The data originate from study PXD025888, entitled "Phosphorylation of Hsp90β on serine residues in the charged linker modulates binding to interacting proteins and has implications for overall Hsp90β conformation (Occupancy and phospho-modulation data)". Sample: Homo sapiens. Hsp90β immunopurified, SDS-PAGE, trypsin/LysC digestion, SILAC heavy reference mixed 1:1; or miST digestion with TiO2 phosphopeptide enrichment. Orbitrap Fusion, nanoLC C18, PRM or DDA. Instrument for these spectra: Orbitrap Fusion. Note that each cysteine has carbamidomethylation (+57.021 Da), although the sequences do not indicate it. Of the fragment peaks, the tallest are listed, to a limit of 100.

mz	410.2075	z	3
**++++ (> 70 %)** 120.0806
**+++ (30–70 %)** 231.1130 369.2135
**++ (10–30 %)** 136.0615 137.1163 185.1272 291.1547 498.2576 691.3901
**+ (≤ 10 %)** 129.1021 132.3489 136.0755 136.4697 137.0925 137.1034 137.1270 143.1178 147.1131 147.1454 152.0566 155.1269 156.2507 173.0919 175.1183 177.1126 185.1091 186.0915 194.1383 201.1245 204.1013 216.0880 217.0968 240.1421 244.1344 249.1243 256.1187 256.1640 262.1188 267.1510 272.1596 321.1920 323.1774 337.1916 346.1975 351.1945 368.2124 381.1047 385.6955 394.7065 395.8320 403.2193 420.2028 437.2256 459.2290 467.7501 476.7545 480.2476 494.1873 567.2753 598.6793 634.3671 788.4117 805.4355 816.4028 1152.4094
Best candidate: EFFNGK[Label:13C(6)15N(2)]EPSR[Label:13C(6)15N(4)]
Confidence: 99%
Modifications: a heavy SILAC label on K6 and a heavy SILAC label on R10 | Calculated monoisotopic mass: 1227.6003 Da | Backbone bonds with an ion: 8 of 9 | Source protein: Endoplasmic reticulum chaperone BiP (HSPA5, P11021) | Position in protein: 377-386 | Order not shown by the fragments: E1-F2
Ions assigned: 120.0806 is F immonium, 185.1091 is y3^2+, 185.1272 is y1, 194.1383 is internal GK[Label:13C(6)15N(2)], 249.1243 is a2, 262.1188 is internal FN, 272.1596 is y2, 323.1774 is internal GK[Label:13C(6)15N(2)]E, 337.1916 is y6-H2O^2+, 346.1975 is y6^2+, 369.2135 is y3, 394.7065 is y7-NH3^2+, 403.2193 is y7^2+, 437.2256 is internal NGK[Label:13C(6)15N(2)]E, 467.7501 is y8-H2O^2+, 476.7545 is y8^2+, 480.2476 is y4-H2O, 498.2576 is y4, 634.3671 is y5, 691.3901 is y6, 788.4117 is y7-NH3, 805.4355 is y7